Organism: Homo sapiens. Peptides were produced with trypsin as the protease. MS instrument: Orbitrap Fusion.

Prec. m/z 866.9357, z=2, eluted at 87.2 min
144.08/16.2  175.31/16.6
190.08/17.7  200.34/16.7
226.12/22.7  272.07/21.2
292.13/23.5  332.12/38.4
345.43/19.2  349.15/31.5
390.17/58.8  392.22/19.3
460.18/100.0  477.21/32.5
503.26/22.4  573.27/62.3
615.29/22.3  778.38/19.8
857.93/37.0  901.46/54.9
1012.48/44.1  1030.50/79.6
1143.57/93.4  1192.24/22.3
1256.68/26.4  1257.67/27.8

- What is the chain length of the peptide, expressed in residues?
  It contains 15 residues.

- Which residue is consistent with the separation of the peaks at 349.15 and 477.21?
  Taking the difference yields 128.06, in agreement with glutamine (Q), residue mass 128.06.

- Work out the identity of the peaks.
  460.18 b4-NH3 | 1143.57 y10 | 1030.50 y9 | 573.27 b5-NH3 | 390.17 y3 | 901.46 y8 | 1012.48 y9-H2O | 332.12 b3-NH3 | 857.93 prec-H2O++ | 477.21 b4 | 349.15 b3 | 1256.68 y11 | 292.13 internal-YQ | 503.26 y4

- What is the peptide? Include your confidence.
  QGYQLIEGNQVLHSF
Chance of being right: 0.99
Close rivals: -

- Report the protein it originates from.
  Complement C1r subcomponent (C1R, P00736), residues 340 to 354.

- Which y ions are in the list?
  y3, y4, y8, y9, y10 and y11.

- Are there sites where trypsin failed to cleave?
  There are none.